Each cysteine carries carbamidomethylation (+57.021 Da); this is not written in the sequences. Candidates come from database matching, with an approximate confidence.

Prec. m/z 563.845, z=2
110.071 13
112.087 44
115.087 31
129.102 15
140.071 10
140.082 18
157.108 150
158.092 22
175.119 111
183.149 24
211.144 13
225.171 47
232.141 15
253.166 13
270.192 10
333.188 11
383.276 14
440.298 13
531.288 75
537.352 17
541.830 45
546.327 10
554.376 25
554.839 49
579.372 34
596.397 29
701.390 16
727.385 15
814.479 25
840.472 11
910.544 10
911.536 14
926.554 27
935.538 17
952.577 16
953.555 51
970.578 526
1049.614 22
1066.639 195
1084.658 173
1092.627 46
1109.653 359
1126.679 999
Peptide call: RLLGRPTTGR
Estimated confidence: 99%
PTMs: none | Chemical formula: C47H87N19O13 | Monoisotopic mass: 1125.6731 Da | Explained intensity: 66% | Cleavages seen: 8 of 9 | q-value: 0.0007 | Neutral mass: 1125.675 Da
What each peak is:
- R-NH3 immonium, 112.087
- y1-H2O, 157.108
- y1-NH3, 158.092
- y1, 175.119
- y2, 232.141
- b2-NH3, 253.166
- b2, 270.192
- y3, 333.188
- b3, 383.276
- b4, 440.298
- y5, 531.288
- precursor-H2O^2+, 554.839
- b5-NH3, 579.372
- b5, 596.397
- y7-NH3, 727.385
- y8-NH3, 840.472
- b9-NH3, 935.538
- b9, 952.577
- y9-NH3, 953.555
- y9, 970.578
- precursor, 1126.679

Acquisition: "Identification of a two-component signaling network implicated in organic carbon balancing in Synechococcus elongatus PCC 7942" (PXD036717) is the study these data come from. The specimen is from Synechococcus elongatus PCC 7942 = FACHB-805. Conditions of this sample: strain: PCC 7942; material: cells; genotype: sucrose export strain (CscB-SPS); extract: streptavidin-enriched biotinylated proteins; comparison: ManS-APEX2 bait versus parent strain without fusion. Protease for the digest: trypsin. Which instrument? Q Exactive. Where isotope peaks gave a fragment's charge, it was converted to its singly charged m/z.